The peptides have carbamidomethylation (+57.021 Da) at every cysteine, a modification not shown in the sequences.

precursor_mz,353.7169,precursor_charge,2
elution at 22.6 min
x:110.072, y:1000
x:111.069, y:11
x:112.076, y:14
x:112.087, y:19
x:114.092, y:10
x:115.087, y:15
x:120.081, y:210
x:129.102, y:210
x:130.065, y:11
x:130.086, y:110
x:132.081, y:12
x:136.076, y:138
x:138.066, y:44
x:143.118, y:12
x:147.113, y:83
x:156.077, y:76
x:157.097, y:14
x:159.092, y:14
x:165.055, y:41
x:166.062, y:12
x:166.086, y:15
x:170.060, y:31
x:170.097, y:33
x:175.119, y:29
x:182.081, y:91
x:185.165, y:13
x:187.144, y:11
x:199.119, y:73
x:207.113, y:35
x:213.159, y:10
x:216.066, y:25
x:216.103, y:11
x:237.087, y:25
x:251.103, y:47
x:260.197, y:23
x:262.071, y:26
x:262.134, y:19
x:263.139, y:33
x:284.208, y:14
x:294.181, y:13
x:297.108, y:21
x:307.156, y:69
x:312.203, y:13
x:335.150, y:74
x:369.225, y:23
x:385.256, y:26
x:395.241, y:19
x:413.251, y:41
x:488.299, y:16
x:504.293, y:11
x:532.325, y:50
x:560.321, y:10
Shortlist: {"KGGIGFK": "favoured"}
What each peak is: 120.081 imm. F | 129.102 y1-H2O | 130.086 y1-NH3 | 147.113 y1 | 294.181 y2 | 385.256 a5 | 395.241 b5-H2O | 413.251 b5 | 532.325 a6 | 560.321 b6

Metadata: The specimen is from Equus caballus. Sample details: material: synovial fluid; extract: ProteoMiner depleted. The digesting enzyme was trypsin. The spectra were recorded on Q Exactive.